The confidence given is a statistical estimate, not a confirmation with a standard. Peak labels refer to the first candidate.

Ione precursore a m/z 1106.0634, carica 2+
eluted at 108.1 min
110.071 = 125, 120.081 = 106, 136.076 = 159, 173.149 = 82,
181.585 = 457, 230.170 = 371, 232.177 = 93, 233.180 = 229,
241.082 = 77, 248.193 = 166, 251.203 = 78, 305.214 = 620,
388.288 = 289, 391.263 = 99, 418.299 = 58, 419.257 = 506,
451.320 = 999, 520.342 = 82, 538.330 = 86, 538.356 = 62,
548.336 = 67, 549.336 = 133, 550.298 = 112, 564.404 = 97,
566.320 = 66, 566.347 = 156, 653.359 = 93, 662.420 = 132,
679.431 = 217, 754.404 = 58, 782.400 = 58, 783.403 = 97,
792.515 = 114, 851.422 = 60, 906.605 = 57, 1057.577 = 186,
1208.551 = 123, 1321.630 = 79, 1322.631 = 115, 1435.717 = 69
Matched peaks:
m/z 120.08: imm. F
m/z 305.21: whole tag
m/z 391.26: a1
m/z 419.26: b1
m/z 451.32: y1
m/z 538.33: a2
m/z 548.34: y2-18
m/z 566.35: y2
m/z 653.36: b3
m/z 679.43: y3
m/z 754.40: a4
m/z 782.40: b4
m/z 792.52: y4
m/z 851.42: b5-98
m/z 1208.55: b8-98
m/z 1321.63: b9-98
m/z 1322.63: b9-98 13C
Interpretation: (+304.21)-NFSES(+79.97)NENLLLDK(+304.21), probability 0.99
Modifications: a TMTpro tag on the N-terminus, phosphorylation on S5 and a TMTpro tag on K13
Elemental formula: C81[13C]14H154N19[15N]4O34P
Precursor mass error: +0.2 ppm
Intensity explained: 52%
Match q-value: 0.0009
Protein: AP complex subunit beta (PF3D7_0730200, Q8IBF8)
Location: 546-558
Species: Plasmodium falciparum
Precursor neutral mass: 2210.112 Da

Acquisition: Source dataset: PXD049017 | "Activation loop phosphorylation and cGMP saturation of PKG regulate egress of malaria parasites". Organism of origin: Plasmodium falciparum 3D7. Saponin-lysed schizonts, urea extraction, LysC/trypsin digestion, TMTpro 18-plex labelling, SMOAC (TiO2 and Fe-NTA) phosphopeptide enrichment, high-pH reversed-phase fractionation; nanoLC on 50 cm EASY-Spray column, Orbitrap DDA with HCD MS2 and SPS MS3. Sample details: strain: 3D7; material: schizonts; treatment: compound 2 for 2 h then washout for 15 min; extract: phosphopeptides (SMOAC TiO2 and Fe-NTA), high pH reversed-phase fraction; tmt mix: PKG-GFP control, pkg T695A and pkg T695E lines (rapamycin treated), 3 biological x 2 technical replicates; fraction: 4. The protease used was trypsin. Acquired on Orbitrap Eclipse with HCD.